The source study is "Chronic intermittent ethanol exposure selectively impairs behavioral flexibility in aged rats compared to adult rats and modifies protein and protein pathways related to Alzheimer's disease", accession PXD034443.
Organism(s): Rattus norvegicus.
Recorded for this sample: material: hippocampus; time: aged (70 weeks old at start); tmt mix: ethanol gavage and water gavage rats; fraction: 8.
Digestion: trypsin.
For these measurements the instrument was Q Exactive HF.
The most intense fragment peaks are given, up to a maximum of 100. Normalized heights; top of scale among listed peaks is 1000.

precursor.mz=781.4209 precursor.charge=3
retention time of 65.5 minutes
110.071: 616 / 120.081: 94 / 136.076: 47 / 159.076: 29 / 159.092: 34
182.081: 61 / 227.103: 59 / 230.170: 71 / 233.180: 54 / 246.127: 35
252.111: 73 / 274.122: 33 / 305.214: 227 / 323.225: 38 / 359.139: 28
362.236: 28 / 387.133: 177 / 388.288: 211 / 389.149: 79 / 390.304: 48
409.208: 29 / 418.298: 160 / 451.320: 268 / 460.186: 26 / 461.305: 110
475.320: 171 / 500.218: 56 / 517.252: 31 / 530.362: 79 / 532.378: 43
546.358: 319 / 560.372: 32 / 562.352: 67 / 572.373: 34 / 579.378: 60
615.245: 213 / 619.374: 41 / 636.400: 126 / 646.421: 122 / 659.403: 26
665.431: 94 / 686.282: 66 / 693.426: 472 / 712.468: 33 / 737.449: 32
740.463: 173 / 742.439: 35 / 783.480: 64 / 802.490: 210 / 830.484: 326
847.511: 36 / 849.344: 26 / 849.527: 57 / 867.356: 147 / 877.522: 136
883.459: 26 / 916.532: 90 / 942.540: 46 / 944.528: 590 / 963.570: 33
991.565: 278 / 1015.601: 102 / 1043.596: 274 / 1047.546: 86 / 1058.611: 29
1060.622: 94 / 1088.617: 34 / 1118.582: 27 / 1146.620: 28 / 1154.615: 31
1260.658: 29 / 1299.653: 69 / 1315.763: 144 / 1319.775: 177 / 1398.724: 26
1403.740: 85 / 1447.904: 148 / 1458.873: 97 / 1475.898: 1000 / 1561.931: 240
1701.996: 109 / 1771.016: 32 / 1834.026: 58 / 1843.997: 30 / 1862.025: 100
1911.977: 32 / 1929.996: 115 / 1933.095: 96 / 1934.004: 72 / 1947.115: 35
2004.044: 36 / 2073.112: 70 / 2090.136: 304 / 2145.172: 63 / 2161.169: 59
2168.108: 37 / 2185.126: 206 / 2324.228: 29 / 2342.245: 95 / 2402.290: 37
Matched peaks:
182.081	y1
867.356	y7
1299.653	y8
1398.724	y9
418.298	b1
546.358	b2
693.426	b3
830.484	b4
944.528	b5
1043.596	b6
1475.898	b7
1701.996	b9
1862.025	b10
2090.136	b12
2161.169	b13
849.344	y7-H2O
1458.873	b7-NH3
2073.112	b12-NH3
390.304	a1
665.431	a3
802.490	a4
916.532	a5
1015.601	a6
1447.904	a7
1834.026	a10
2342.245	precursor
227.103	PE internal
246.127	C(+57.02)L-CO internal
252.111	HN internal
274.122	C(+57.02)L internal
387.133	PEC(+57.02) internal
389.149	C(+57.02)LD internal
460.186	C(+57.02)LDA internal
500.218	PEC(+57.02)L internal
530.362	K(+304.21)P internal
532.378	VK(+304.21) internal
615.245	PEC(+57.02)LD internal
646.421	NVK(+304.21) internal
659.403	K(+304.21)PE internal
686.282	PEC(+57.02)LDA internal
783.480	HNVK(+304.21) internal
110.071	imm H
120.081	imm F
136.076	imm Y
305.214	whole tag
Shortlist:
* (+304.21)-IQFHNVK(+304.21)PEC(+57.02)LDAY (confidence 65%)
* (+304.21)-LQFHNVK(+304.21)PEC(+57.02)LDAY (confidence 30%)
Leucine and isoleucine cannot be told apart here.
Measured neutral mass: 2341.241 Da